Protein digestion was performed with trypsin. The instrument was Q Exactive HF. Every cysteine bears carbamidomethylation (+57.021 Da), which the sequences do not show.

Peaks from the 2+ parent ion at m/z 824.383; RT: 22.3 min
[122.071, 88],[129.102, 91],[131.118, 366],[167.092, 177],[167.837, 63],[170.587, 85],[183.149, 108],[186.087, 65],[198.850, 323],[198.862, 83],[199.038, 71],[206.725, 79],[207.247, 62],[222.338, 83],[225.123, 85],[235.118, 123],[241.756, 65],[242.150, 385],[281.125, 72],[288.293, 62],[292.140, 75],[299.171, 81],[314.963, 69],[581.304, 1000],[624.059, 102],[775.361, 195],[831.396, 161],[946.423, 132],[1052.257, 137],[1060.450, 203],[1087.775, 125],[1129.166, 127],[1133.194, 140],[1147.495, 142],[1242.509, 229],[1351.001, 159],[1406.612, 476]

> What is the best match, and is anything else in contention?
IQGTTSNDSYPHAEK
Match probability: 0.99

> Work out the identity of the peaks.
581.304: y5 | 831.396: y7 | 946.423: y8 | 1147.495: y10 | 1406.612: y13 | 242.150: b2 | 299.171: b3 | 129.102: y1-H2O | 225.123: b2-NH3 | 186.087: internal-QG | 235.118: internal-PH

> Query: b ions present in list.
b2 and b3.

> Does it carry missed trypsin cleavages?
Zero.

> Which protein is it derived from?
Sh3-containing grb2-like protein 1 (Endophilin II) (A0A3Q0KKB5), residues 77 to 91.

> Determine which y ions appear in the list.
y5, y7, y8, y10 and y13.